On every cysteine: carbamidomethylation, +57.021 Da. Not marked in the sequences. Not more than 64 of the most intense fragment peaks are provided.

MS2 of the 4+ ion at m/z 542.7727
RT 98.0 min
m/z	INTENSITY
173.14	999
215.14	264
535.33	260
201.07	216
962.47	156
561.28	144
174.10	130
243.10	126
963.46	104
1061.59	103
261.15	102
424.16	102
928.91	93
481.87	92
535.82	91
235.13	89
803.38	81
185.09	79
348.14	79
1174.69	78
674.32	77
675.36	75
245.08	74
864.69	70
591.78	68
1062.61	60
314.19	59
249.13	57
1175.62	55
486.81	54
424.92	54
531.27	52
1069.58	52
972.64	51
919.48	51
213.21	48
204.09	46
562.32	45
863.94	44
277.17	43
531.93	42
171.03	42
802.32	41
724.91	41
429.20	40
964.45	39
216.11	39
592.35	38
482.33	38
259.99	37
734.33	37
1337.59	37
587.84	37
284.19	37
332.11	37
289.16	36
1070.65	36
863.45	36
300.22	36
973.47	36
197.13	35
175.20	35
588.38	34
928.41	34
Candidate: SILEGSDEYLVCKIHYGGK
Probability correct: 99%
Competing matches: nothing close
Elemental formula: C96H150N24O31S
Share of listed intensity explained: 52%
Backbone bonds with an ion: 11 of 18
Interpreted peaks: 173.14 a_2, 201.07 b_2, 204.09 y_2, 243.10 y_3-H2O, 261.15 y_3, 314.19 b_3, 424.16 y_4, 481.87 y_8(2+), 531.27 y_9(2+), 561.28 y_5, 562.32 y_5+i, 587.84 y_10(2+), 674.32 y_6, 724.91 y_12-H2O(2+), 803.38 a_8, 863.45 y_15(2+), 962.47 y_8, 963.46 y_8+i, 1061.59 y_9, 1062.61 y_9+i, 1174.69 y_10, 1175.62 y_10+i

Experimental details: organism=Mus musculus. The proteins underwent trypsin digestion. Fragment masses are of low resolution, good to about 0.5 m/z.